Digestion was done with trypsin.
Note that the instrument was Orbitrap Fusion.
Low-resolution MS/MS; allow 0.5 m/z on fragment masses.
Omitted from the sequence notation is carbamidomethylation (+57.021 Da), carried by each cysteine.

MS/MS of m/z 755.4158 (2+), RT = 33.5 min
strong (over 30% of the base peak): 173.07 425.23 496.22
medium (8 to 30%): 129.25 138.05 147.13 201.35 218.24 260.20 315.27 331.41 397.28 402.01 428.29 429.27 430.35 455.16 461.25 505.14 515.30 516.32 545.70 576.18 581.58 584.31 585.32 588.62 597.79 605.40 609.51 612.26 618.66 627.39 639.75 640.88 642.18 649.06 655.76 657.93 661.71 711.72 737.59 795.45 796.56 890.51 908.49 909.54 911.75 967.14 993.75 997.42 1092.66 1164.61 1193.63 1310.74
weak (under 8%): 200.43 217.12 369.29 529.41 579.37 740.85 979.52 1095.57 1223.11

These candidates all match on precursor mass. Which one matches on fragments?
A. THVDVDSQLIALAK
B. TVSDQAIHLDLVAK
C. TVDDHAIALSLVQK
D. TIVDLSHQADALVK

B (TVSDQAIHLDLVAK). Number of matched b and y ions: 6 for A, 15 for B, 6 for C and 5 for D.

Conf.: 99%
Interpreted peaks:
129.25: y1-H2O
147.13: y1
173.07: a2
201.35: b2
218.24: y2
260.20: a3
455.16: y8(2+)
584.31: b6-H2O
585.32: b6-NH3
612.26: y11(2+)
655.76: y12(2+)
795.45: y7
796.56: y7 isotope
908.49: y8
979.52: y9
1193.63: b11